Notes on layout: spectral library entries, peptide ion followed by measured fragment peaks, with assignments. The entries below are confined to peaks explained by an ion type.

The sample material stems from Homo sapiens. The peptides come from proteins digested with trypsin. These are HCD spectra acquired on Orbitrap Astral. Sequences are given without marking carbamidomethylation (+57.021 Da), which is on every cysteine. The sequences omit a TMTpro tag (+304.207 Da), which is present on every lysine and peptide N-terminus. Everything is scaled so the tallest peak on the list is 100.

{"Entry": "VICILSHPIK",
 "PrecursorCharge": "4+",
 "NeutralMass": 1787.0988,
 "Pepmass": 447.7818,
 "peak_list": [[110.071, 29, "immonium H"], [197.103, 9, "SH-CO internal"], [225.098, 20, "SH internal"], [235.117, 5, "HP internal"], [246.126, 22, "IC-CO internal"], [274.121, 11, "IC internal"], [305.213, 21, "intact tag"], [320.172, 16, "LSH-H2O internal"], [331.231, 25, "y3(2+)"], [338.180, 10, "LSH internal"], [376.286, 20, "a1"], [399.761, 25, "y4(2+)"], [404.282, 100, "b1"], [434.272, 3, "y5-H2O(2+)"], [443.277, 9, "y5(2+)"], [451.318, 29, "y1"], [489.372, 3, "a2"], [499.818, 19, "y6(2+)"], [517.365, 39, "b2"], [556.360, 57, "y7(2+)"], [564.406, 11, "y2"], [636.378, 10, "y8(2+)"], [661.456, 81, "y3"], [677.397, 13, "b3"]]}
Probability: 99%

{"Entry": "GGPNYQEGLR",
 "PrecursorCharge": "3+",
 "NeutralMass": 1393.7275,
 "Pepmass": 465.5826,
 "peak_list": [[136.075, 65, "immonium Y"], [158.092, 6, "y1-NH3"], [175.119, 13, "y1"], [212.102, 7, "PN internal"], [288.204, 10, "y2"], [292.128, 5, "YQ internal"], [293.153, 11, "y5-NH3(2+)"], [345.222, 12, "y3"], [362.236, 5, "b1"], [375.164, 3, "PNY internal"], [391.262, 5, "a2"], [419.255, 100, "b2"], [459.576, 5, "parent-H2O(3+)"], [474.266, 32, "y4"], [585.297, 10, "y5-NH3"], [602.322, 21, "y5"], [630.352, 62, "b4"], [765.386, 15, "y6"], [793.419, 10, "b5"], [879.424, 4, "y7"]]}
Probability: 99%